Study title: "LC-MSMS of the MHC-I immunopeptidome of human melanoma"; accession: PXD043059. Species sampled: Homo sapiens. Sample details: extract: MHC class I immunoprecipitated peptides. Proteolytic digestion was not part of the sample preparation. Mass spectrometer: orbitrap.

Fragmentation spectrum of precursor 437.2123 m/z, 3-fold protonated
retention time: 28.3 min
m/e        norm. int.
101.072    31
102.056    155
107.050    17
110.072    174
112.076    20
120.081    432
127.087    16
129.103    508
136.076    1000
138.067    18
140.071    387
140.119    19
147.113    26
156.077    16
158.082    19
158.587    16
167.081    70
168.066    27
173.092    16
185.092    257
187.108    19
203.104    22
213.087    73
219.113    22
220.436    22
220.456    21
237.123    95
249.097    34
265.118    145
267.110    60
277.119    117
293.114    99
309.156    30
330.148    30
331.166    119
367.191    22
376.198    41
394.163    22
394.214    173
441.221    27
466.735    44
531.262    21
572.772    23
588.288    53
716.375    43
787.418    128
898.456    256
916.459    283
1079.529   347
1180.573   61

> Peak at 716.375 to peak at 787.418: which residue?
Gap of 71.043 observed, consistent with residue mass 71.037 for alanine (A).

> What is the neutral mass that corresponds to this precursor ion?
Neutral mass = 3 × (m/z − 1.00728) = 1308.615 Da.

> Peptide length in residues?
A total of 10 residues.

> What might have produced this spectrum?
ETYEAKRHEF - firm

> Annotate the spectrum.
- a1, 102.06
- immonium H, 110.07
- immonium F, 120.08
- immonium Y, 136.08
- a2, 203.10
- b2-H2O, 213.09
- TY-CO internal, 237.12
- HE-H2O internal, 249.10
- TY internal, 265.12
- HE internal, 267.11
- y2-H2O, 277.12
- YE internal, 293.11
- b3, 394.16
- y6++, 394.21
- y8-H2O++, 531.26
- b9++, 572.77
- y4, 588.29
- y5, 716.38
- y6, 787.42
- y7-H2O, 898.46
- y7, 916.46
- y8, 1079.53
- y9, 1180.57

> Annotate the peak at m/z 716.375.
m/z 716.375 is identified as y5, representing the last 5 residues (KRHEF), charge 1+.

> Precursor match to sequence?
The calculated value is m/z 437.2106, and the resulting error is +4.0 ppm.

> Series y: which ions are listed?
y4, y5, y6, y7, y8 and y9.